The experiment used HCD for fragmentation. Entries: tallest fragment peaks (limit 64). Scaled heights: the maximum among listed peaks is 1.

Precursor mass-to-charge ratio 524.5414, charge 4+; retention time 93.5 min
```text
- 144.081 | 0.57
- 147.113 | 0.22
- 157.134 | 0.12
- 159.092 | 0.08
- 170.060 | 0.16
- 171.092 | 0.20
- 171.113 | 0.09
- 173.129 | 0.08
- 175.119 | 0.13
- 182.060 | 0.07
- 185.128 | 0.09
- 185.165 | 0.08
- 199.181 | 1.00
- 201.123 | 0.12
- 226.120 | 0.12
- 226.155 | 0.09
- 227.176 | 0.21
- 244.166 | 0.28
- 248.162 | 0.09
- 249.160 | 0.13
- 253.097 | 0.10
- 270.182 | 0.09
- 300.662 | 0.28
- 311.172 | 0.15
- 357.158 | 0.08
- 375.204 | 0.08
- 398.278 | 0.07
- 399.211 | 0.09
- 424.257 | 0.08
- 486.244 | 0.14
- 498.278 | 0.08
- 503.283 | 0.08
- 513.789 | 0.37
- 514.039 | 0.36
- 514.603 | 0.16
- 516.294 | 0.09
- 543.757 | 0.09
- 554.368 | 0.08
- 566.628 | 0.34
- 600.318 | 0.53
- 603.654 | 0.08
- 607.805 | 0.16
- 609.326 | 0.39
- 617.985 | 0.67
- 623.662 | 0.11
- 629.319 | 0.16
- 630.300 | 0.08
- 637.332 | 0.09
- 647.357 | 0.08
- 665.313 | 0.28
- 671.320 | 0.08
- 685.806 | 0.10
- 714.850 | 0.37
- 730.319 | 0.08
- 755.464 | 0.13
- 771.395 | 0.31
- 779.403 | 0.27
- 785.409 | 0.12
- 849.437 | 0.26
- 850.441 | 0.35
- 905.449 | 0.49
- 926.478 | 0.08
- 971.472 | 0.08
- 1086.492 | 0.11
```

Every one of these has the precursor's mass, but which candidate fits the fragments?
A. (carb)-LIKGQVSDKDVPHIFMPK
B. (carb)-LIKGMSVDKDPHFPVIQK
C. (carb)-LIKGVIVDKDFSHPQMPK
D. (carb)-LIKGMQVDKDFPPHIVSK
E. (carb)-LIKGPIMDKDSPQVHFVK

Option C, (carb)-LIKGVIVDKDFSHPQMPK. How many b and y ions match? 10 for A, 7 for B, 20 for C, 6 for D and 6 for E.

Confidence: 0.98
Explained peaks: 147.113 [y1], 226.120 [PQ internal], 226.155 [y2-H2O], 244.166 [y2], 270.182 [b2], 300.662 [y5(2+)], 357.158 [PQM internal], 375.204 [y3], 398.278 [b3], 486.244 [y8(2+)], 514.603 [y13(3+)], 543.757 [y9(2+)], 554.368 [b5], 566.628 [y15(3+)], 600.318 [y5], 607.805 [y10(2+)], 609.326 [y16(3+)], 665.313 [y11(2+)], 714.850 [y12(2+)], 771.395 [y13(2+)], 849.437 [y15(2+)], 971.472 [y8], 1086.492 [y9]